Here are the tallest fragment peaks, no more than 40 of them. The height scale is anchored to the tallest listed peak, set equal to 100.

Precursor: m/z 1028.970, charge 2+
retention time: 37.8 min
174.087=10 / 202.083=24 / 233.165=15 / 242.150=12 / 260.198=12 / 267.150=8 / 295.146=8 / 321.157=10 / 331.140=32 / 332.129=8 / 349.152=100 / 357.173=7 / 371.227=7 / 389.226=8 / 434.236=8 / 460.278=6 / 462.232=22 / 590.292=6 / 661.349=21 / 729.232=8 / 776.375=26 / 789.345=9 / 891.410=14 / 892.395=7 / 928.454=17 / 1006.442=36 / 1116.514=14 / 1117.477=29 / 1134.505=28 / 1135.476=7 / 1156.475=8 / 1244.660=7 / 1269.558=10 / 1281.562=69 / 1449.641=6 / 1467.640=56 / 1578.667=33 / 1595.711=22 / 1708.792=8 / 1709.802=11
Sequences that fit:
- NSFIQWFQDDDSNAELK (0.99)
Modified residues: none; Bond coverage: 12 of 16; Neutral mass: 2055.925 Da; Order taken from the database: N1-S2, S12-N13, A14-E15, L16-K17
Assigned peaks:
a2: 174.09
b2: 202.08
internal IQ: 242.15
y2: 260.20
a3: 321.16
b3-H2O: 331.14
b3-NH3: 332.13
b3: 349.15
y3-H2O: 371.23
y4: 460.28
b4: 462.23
b5: 590.29
y6: 661.35
b6: 776.38
y13-H2O++: 789.35
y8: 891.41
y9: 1006.44
y10-NH3: 1117.48
y10: 1134.51
b10: 1281.56
y12-H2O: 1449.64
y12: 1467.64
y13-NH3: 1578.67
y13: 1595.71
y14: 1708.79
y14 iso1: 1709.80

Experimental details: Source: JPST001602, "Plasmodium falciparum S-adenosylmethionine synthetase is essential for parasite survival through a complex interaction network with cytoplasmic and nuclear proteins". Sample details: organism: Plasmodium falciparum; strain: NF54; extract: streptavidin pull-down of biotinylated proteins; method: nanoLC-MS/MS Orbitrap Exploris 480 DDA positive mode. The enzyme used for digestion was trypsin. Precursor fragmentation: HCD.